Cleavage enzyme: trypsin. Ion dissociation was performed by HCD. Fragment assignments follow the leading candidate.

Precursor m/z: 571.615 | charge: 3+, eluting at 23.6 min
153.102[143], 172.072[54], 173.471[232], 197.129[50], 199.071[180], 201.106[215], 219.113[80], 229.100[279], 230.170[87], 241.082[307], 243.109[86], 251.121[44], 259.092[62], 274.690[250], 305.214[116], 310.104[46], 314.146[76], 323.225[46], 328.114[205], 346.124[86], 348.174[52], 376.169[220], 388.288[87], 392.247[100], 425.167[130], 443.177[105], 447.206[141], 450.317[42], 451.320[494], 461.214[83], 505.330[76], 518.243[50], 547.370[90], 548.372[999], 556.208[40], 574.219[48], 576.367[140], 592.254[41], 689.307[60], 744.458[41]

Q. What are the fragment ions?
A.
172.072  int(NG)
201.106  int(PM-CO)
219.113  int(FA)
229.100  int(PM)
241.082  b2-H2O
243.109  int(ANG)
259.092  b2
274.690  y2++
305.214  intact tag
314.146  int(AANG)
328.114  b3-H2O
346.124  b3
376.169  int(PMF)
425.167  b4-H2O
443.177  b4
447.206  int(PMFA)
451.320  y1
518.243  int(PMFAA)
548.372  y2
556.208  b5-H2O
574.219  b5

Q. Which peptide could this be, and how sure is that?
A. [Acetyl]-SESPMFAANGMPK[iTRAQ8plex], probability 0.99

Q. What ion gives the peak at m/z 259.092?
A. It is b2 at m/z 259.092: the first 2 residues (SE), charge 1+.

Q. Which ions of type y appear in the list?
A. y1 and y2.

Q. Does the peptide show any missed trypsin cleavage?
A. Zero.

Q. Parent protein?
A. Phospho-2-dehydro-3-deoxyheptonate aldolase, tyrosine-inhibited (ARO4, P32449), residues 2 to 14.